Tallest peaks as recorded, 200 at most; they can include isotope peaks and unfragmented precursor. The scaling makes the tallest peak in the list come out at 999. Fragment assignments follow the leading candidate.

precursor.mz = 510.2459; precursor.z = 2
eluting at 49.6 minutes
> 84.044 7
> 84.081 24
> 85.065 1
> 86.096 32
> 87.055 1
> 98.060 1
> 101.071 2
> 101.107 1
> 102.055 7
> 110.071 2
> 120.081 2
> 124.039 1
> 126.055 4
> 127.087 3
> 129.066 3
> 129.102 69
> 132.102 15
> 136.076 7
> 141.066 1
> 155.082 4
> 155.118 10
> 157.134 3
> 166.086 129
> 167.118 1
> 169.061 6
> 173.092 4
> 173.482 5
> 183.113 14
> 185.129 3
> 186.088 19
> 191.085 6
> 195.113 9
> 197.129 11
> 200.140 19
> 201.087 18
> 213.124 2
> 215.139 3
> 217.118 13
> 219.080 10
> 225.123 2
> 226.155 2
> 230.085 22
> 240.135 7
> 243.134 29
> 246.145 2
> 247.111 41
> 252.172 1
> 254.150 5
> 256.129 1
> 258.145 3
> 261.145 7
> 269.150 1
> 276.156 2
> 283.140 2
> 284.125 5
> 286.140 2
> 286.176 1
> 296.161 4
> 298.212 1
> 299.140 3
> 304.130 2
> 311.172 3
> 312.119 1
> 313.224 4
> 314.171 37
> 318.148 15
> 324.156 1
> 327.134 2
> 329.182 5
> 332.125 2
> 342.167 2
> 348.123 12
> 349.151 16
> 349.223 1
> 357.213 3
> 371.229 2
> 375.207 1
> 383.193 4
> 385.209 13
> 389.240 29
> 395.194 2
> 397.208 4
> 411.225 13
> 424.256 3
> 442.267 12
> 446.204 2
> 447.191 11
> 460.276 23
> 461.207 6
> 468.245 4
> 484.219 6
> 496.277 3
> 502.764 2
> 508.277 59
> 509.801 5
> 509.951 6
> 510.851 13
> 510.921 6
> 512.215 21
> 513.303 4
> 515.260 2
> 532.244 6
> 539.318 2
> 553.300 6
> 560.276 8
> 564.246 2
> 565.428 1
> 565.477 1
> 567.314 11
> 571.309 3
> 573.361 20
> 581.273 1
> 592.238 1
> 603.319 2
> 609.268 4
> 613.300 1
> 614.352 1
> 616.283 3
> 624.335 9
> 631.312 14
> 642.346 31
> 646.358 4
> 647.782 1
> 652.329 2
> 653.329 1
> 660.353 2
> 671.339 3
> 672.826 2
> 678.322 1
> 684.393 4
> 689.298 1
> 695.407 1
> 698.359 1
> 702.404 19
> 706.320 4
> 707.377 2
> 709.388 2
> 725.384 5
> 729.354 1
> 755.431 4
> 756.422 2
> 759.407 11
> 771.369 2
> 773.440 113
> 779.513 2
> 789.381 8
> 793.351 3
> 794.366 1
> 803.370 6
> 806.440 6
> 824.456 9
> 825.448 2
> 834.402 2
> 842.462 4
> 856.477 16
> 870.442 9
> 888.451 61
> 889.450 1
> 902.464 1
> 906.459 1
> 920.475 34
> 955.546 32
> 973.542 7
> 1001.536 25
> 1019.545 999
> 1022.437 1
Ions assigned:
84.044 → imm(Q-NH3)
101.071 → imm(Q)
102.055 → y1-H2O
136.076 → imm(Y)
169.061 → b2-NH3
186.088 → b2
217.118 → y2
296.161 → y3-H2O
314.171 → y3
332.125 → b3-NH3
349.151 → b3
411.225 → y4
484.219 → a4
508.277 → y5
512.215 → b4
581.273 → a5
592.238 → b5-NH3
609.268 → b5
671.339 → y6
678.322 → a6
689.298 → b6-NH3
706.320 → b6
803.370 → b7
834.402 → y7
Interpretation: GQYYPPPPT
Confidence: 0.90
Modified residues: none; Matched intensity: 10%; Cleavages seen: 6 of 8; Source protein: Pre-mRNA-processing factor 39 (PRPF39, Q86UA1); Position in protein: 661-669; Organism: Homo sapiens; Neutral mass: 1018.477 Da
Probable second peptide in the scan: VM[Oxidation]AELAKEL (2+), giving y1 132.102, b2 247.111, y2 261.145, b3 318.148, y3 389.240, b4 447.191, y4 460.276, b5 560.276, y5 573.361, b6 631.312, y6 702.404, b7 759.407, y7 773.440, b8 888.451, y8 920.475

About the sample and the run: The analysed material came from Homo sapiens. Recorded for this sample: run type: fraction series; strain: SK-N-MC expressing HLA-A*02:01; material: cells; health: Ewing sarcoma; treatment: untreated; extract: HLA class I peptides (bb7.2 immunoprecipitation); fraction: 2. Digestion enzyme: none used. Spectrometer: Orbitrap Fusion.